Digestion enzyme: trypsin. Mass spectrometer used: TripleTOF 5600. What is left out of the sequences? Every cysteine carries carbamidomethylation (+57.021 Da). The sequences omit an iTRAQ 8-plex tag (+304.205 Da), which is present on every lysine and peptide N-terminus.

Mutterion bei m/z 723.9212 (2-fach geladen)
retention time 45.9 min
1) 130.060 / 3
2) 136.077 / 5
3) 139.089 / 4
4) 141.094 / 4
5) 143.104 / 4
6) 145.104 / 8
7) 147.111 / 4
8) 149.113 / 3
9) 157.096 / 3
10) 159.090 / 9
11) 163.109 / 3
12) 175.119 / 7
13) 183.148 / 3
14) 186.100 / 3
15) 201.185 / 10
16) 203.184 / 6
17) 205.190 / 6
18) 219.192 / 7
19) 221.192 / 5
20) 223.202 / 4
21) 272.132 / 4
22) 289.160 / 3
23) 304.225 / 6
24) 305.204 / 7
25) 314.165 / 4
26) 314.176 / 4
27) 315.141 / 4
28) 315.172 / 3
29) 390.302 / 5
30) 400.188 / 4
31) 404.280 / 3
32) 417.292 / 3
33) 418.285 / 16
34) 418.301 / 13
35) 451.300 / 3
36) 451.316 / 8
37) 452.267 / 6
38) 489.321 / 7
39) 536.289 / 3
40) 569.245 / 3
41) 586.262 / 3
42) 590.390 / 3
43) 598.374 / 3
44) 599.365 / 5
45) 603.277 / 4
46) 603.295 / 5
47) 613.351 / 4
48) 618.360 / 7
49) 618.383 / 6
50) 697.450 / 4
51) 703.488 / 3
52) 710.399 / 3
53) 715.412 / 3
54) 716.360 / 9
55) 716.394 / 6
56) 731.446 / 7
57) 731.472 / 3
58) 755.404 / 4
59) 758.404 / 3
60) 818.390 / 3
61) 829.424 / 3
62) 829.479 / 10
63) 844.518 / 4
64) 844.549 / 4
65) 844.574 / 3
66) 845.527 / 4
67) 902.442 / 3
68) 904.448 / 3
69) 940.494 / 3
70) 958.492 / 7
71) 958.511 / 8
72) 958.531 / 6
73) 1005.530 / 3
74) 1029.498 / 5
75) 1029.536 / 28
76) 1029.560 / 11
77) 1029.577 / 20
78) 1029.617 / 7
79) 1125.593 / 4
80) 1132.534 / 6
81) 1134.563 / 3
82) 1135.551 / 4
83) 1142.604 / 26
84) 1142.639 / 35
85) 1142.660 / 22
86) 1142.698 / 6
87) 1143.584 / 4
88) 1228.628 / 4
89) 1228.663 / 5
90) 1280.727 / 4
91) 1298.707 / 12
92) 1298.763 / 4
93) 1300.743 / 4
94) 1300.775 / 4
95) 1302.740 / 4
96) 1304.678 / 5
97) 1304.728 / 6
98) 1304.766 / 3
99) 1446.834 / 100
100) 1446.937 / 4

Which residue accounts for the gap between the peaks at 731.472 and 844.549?
The peaks are 113.077 apart, matching leucine or isoleucine (L/I) with residue mass 113.084.

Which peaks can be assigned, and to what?
  159.090 imm W
  175.119 y(1)
  272.132 y(2)-NH3
  289.160 y(2)
  390.302 a(1)
  400.188 y(3)-NH3
  418.301 b(1)
  586.262 y(4)-NH3
  590.390 a(3)
  603.295 y(4)
  618.383 b(3)
  715.412 p-NH3++
  716.394 y(5)
  731.472 b(4)
  829.479 y(6)
  844.549 b(5)
  940.494 y(7)-H2O
  958.511 y(7)
  1029.536 y(8)

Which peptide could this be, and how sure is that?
{"LAEIIWQNR": 0.99}

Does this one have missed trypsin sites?
Zero missed sites.

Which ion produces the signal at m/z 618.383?
m/z 618.383 corresponds to b(3), i.e. the first 3 residues (LAE), charge 1+.

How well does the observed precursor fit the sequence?
A theoretical m/z of 723.9222 puts the error at -1.3 ppm.

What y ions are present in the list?
y1, y2, y4, y5, y6, y7 and y8.